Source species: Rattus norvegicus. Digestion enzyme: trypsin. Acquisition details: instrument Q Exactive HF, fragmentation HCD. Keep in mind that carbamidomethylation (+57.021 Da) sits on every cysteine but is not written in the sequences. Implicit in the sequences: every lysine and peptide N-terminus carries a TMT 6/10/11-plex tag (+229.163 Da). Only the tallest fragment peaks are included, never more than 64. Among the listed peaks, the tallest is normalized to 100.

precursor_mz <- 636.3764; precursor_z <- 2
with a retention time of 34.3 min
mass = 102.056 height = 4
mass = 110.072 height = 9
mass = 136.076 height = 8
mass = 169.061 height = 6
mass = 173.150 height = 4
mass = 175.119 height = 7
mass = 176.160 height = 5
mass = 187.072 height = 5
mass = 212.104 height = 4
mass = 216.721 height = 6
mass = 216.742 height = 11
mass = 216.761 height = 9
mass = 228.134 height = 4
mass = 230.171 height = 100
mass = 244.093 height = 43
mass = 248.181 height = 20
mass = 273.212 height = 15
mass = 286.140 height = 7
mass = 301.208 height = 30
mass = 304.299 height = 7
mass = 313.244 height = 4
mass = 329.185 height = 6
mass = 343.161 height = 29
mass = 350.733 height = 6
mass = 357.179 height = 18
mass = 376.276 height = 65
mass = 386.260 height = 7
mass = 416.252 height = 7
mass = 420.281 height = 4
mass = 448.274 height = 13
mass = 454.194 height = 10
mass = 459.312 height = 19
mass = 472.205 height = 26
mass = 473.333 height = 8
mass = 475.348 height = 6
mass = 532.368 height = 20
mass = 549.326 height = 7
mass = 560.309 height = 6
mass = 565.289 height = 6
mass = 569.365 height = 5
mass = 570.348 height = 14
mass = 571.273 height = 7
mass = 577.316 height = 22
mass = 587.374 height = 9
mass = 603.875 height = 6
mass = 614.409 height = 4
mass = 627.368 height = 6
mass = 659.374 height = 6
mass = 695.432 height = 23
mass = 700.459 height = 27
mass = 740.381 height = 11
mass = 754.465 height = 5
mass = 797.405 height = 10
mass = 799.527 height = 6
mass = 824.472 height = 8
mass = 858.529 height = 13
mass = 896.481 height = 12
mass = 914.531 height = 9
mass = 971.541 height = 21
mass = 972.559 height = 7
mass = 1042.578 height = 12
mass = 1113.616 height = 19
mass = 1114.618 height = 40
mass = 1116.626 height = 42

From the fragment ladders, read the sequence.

The precursor has m/z 636.3764 and charge 2+, which gives a neutral mass of 1270.738 Da.

Start at 19.018 (water plus a proton) and follow the y series from the C-terminus:
y1 376.276: +357.258 = K(+229.16)
y2 475.348: +99.072 = V
y3 532.368: +57.020 = G
y4 695.432: +163.064 = Y
y5 824.472: +129.040 = E
y6 971.541: +147.069 = F
Between the last y ion and the whole peptide (MH+): 300.20 = A with the terminal +229.16

b series, reading in from the N-terminus, initial value a proton (1.007):
b1 301.208: +300.201 = A with the terminal +229.16
b2 448.274: +147.066 = F
b3 577.316: +129.042 = E
b4 740.381: +163.065 = Y
b5 797.405: +57.024 = G
b6 896.481: +99.076 = V
Remaining mass between the last b ion and MH+ - H2O: 357.25 = K(+229.16)

The assignment is AFEYGVK, and calculation gives its mass as 1270.733 Da.

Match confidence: 99%
Assigned peaks:
* 376.276 = y1
* 475.348 = y2
* 532.368 = y3
* 695.432 = y4
* 824.472 = y5
* 971.541 = y6
* 301.208 = b1
* 448.274 = b2
* 577.316 = b3
* 740.381 = b4
* 797.405 = b5
* 896.481 = b6
* 273.212 = a1
* 420.281 = a2
* 549.326 = a3
* 627.368 = precursor-H2O(2+)
* 102.056 = immonium E
* 136.076 = immonium Y
* 230.171 = whole tag